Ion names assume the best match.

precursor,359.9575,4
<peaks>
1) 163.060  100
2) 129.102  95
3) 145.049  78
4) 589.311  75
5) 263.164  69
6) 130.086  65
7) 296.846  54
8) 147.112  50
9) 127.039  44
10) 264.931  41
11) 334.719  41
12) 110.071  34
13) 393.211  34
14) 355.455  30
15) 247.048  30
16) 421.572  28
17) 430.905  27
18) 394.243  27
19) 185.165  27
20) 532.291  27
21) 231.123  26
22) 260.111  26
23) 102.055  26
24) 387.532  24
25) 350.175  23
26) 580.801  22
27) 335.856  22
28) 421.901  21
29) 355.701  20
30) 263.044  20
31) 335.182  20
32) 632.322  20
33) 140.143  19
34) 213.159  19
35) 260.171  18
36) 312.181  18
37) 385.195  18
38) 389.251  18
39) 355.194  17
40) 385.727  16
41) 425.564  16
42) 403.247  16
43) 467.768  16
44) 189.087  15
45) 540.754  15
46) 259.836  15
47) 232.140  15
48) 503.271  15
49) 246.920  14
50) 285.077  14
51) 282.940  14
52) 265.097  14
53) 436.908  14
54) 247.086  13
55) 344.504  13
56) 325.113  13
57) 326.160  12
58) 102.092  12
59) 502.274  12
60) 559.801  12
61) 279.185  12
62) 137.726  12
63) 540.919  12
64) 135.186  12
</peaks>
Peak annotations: 147.112 is y1, 632.322 is y5, 385.195 is y6++, 334.719 is b5++, 403.247 is b6++, 467.768 is b7++, 312.181 is b7+++, 532.291 is b8++, 355.194 is b8+++, 589.311 is b9++, 393.211 is b9+++, 430.905 is b10+++, 129.102 is y1-H2O, 130.086 is y1-NH3, 394.243 is b6-H2O++, 580.801 is b9-NH3++, 355.455 is precursor-H2O++++, 355.701 is precursor-NH3++++, 102.055 is immonium E, 110.071 is immonium H
Possible sequences:
#1 RRLNKHEENLK, probability 98%
Mods: none
Molecular formula: C60H105N23O18
Mass error: +0.1 ppm
Bonds covered: 6 of 10
Source protein: Large ribosomal subunit protein uL29 (RPL35, P42766)
Residues whose order the peaks leave open: R1-K5

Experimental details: Organism: Homo sapiens. The study asks which proteins become ubiquitylated when human colon carcinoma cells are exposed to hyperosmotic stress. HCT116 cells were treated with 0.2 M sucrose for 0, 15 or 30 min in two biological replicate experiments, and di-Gly (ubiquitin remnant) peptides were profiled label-free. Conditions of this sample: strain: HCT116; material: cells; health: colon carcinoma; treatment: untreated; dose: 0 M; time: 0 min; extract: di-Gly peptide enrichment of TUBE-captured ubiquitylated proteins. Proteins were proteolysed with trypsin. The spectra were recorded on Q Exactive.